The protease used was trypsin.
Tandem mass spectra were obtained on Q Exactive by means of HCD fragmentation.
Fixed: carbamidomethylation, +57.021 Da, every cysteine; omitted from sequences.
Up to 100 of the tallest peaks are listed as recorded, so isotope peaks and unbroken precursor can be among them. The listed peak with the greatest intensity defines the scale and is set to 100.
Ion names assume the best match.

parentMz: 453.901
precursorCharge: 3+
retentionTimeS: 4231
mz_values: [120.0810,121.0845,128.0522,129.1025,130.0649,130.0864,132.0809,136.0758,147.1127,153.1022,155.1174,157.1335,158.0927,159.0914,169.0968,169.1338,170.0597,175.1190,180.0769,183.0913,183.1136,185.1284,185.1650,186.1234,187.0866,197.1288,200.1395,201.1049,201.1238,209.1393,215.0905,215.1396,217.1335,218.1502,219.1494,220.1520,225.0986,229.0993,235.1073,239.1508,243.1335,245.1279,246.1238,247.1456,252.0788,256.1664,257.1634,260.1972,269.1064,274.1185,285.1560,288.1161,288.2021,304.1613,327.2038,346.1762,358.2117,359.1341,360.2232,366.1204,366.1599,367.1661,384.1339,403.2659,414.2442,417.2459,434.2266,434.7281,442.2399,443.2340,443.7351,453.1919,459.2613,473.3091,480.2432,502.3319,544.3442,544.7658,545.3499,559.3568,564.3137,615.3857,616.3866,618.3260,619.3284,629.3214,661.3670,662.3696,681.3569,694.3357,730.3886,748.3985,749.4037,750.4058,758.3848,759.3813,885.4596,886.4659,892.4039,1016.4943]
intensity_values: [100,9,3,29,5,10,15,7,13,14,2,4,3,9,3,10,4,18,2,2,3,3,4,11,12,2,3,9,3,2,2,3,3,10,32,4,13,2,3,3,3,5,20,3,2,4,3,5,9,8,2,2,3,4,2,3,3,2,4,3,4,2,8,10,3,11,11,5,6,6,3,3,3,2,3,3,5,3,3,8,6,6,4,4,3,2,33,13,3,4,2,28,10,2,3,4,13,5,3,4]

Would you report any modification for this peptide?
Negative.

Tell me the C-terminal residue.
R (arginine).

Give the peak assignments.
175.1190	y1
304.1613	y2
417.2459	y3
564.3137	y4
661.3670	y5
748.3985	y6
885.4596	y7
443.2340	y7++
1016.4943	y8
247.1456	b2
158.0927	y1-NH3
730.3886	y6-H2O
434.2266	y7-H2O++
219.1494	a2
201.1049	int PM-CO
215.1396	int IE-CO
217.1335	int FP-CO
225.0986	int HS
229.0993	int PM
243.1335	int IE
245.1279	int FP
269.1064	int MH
358.2117	int PFI
366.1599	int PMH
453.1919	int PMHS
120.0810	imm(F)
121.0845	imm(F) M+1
220.1520	a2 M+1
367.1661	int PMH M+1
434.7281	y7-H2O++ M+1
443.7351	y7++ M+1
662.3696	y5 M+1
749.4037	y6 M+1
750.4058	y6 M+2
886.4659	y7 M+1

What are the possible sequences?
VFPMHSPFIER
Certainty: confident, 99%